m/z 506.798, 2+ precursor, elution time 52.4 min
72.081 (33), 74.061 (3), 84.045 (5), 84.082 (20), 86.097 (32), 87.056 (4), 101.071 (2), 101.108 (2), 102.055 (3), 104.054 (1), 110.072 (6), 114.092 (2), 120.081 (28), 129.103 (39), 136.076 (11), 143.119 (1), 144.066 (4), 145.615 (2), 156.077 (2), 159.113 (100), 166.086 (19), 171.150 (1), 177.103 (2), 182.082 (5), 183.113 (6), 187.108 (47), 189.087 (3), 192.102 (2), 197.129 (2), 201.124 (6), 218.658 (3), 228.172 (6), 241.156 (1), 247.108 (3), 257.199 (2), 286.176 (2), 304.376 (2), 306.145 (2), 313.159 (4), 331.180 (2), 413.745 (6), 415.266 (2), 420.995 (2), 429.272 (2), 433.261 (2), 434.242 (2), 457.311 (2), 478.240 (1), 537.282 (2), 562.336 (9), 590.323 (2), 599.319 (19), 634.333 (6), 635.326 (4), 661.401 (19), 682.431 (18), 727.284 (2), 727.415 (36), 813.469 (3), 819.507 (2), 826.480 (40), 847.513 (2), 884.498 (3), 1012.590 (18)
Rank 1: SVVKKTGFF
Probability: 95%
Lower-ranked matches: nothing close
Molecular formula: C49H77N11O12
Calculated mass: 1011.5753 Da
Observed mass: 1011.581 Da
Fragment ions: y1 at 166.09; y2 at 313.16; y5 at 599.32; y6 at 727.42; y7 at 826.48; y7^2 at 413.75; b2 at 187.11; b3 at 286.18; b7-H2O at 682.43; a2 at 159.11; precursor at 1012.59; VK internal at 228.17; KK internal at 257.20; TGF internal at 306.15; KKTG internal at 415.27; KTGF internal at 434.24; VKKT internal at 457.31; immonium V at 72.08; immonium T at 74.06; immonium K-NH3 at 84.08; immonium K at 101.11; immonium F at 120.08

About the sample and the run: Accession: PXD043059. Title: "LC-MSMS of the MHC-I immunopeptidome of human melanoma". Species: Homo sapiens. Sample conditions: extract: MHC class I immunoprecipitated peptides. Undigested sample; no protease applied. The mass spectrometer used for acquisition was orbitrap.